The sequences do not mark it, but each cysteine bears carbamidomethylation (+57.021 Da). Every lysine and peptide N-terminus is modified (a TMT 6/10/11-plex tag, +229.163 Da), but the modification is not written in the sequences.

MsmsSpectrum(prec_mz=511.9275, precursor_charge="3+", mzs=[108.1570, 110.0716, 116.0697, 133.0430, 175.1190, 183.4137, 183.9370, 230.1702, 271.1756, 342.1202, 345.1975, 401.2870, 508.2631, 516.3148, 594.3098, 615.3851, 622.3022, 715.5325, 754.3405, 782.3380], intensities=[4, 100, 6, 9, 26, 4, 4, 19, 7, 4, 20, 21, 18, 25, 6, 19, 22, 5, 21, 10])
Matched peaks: 110.07 -> imm H, 133.04 -> imm C(cam), 175.12 -> y1, 230.17 -> tag ion, 271.18 -> y2-NH3, 345.20 -> b1, 401.29 -> y3, 508.26 -> b2, 516.31 -> y4, 594.31 -> a3, 615.39 -> y5, 622.30 -> b3, 754.34 -> a4, 782.34 -> b4
Sequence: DYNCHVDLIR
Chance of being right: 99%
Other contenders: -
Modifications: only the fixed ones
Error: -0.1 ppm
Matched intensity: 92%
Measured neutral mass: 1532.761 Da
Residues whose order the peaks leave open: none

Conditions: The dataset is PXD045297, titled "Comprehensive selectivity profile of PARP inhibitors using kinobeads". In terms of species, the sample is from Homo sapiens. Digested with trypsin.